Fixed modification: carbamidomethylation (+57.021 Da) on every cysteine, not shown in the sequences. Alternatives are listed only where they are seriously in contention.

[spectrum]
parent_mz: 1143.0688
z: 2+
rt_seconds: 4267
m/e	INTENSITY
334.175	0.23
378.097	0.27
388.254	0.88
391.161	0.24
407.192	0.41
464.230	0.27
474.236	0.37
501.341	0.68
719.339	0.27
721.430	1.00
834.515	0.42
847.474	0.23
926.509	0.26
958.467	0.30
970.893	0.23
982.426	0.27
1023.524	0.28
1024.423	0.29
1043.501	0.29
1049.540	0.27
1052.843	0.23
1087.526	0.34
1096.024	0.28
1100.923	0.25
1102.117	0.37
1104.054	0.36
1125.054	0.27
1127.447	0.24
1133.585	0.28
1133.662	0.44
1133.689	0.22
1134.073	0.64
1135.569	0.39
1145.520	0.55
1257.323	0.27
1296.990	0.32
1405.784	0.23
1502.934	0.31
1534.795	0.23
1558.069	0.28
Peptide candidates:
1. STAFGADTEGSQWIIGYLLQK, probability 90%
Chemical formula: C104H157N25O33; Precursor mass error: -6.3 ppm; Explained intensity: 39%; Bonds covered: 8 of 20; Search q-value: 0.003; Taxon: Homo sapiens; Observed mass: 2284.123 Da; Order taken from the database: S1-F4, G5-E9, G10-S11, W13-I14, G16-Y17, L19-K21
Fragment annotation:
721.430  y6+
388.254  y3+
501.341  y4+
1134.073  precursor-H2O++
1133.662  y9+
834.515  y7+
407.192  b4+
1024.423  b11+
391.161  internal-FGAD
334.175  internal-IGY
1405.784  y12+

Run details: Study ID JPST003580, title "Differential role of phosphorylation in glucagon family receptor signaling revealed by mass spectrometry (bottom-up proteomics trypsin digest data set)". Source organism: Homo sapiens. The sample: strain: FreeStyle 293-F; material: cells; treatment: vehicle (DMSO); time: 10 min. The proteins were cleaved with trypsin.